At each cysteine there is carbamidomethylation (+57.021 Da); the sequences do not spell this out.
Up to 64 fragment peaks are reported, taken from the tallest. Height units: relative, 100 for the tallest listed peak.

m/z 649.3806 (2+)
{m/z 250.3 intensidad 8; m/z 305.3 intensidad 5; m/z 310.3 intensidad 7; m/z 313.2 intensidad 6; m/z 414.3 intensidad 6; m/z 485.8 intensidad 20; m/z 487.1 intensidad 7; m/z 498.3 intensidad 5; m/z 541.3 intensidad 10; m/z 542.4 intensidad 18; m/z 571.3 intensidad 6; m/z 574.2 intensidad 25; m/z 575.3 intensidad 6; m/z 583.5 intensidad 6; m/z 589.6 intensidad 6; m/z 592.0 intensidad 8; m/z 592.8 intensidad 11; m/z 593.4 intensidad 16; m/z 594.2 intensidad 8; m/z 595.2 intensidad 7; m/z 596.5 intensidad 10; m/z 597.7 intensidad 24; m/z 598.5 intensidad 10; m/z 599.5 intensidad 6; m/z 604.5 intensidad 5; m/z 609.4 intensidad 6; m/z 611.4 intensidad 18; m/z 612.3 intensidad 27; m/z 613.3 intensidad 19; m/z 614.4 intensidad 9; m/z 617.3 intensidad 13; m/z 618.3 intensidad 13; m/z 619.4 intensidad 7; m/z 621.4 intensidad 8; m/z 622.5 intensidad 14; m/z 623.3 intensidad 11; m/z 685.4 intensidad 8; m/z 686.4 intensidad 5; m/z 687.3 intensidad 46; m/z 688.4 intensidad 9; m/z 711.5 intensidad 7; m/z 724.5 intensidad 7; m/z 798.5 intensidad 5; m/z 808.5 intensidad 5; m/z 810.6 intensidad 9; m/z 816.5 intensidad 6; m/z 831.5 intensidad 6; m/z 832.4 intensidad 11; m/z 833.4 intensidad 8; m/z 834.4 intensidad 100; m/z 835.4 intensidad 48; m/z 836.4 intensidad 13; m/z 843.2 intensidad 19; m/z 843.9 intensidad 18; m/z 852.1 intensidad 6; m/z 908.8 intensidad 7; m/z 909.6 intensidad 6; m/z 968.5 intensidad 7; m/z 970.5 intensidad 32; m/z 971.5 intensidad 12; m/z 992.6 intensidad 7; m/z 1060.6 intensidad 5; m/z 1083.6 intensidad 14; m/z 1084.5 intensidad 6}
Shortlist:
- LTLK[+8.0142]FICTTGK[+8.0142] (confidence 99%)
Modified residues: a heavy SILAC label on K4 and a heavy SILAC label on K11
Explained intensity: 52%
Protein match: Green fluorescent protein (GFP, P42212)
Position in protein: 42-52
Taxon: Aequorea victoria
Order not shown by the fragments: T9-K11
Fragment assignments: 834.4 = y7, 835.4 = y7 iso1, 687.3 = y6, 970.5 = y8, 574.2 = y5, 485.8 = y8(2+), 542.4 = y9(2+), 611.4 = b5, 593.4 = b5-H2O, 1083.6 = y9, 971.5 = y8 iso1, 592.8 = y10(2+), 688.4 = y6 iso1, 594.2 = b5-H2O iso1, 310.3 = b3-H2O, 724.5 = b6, 968.5 = b8-NH3, 1084.5 = y9 iso1, 575.3 = y5 iso1, 313.2 = y3, 414.3 = y4, 816.5 = y7-H2O

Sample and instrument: The origin of the sample is Homo sapiens. Sample details: strain: RPE-1; material: cell lysate; extract: GFP nanotrap immunoprecipitation; silac channels: GFP (light), GFP-SNX3 (medium), GFP-SNX12 (heavy). Digestion: trypsin. The mass spectrometer used was LTQ Orbitrap Velos, with CID as the fragmentation method. Fragment tolerance: 0.5 m/z.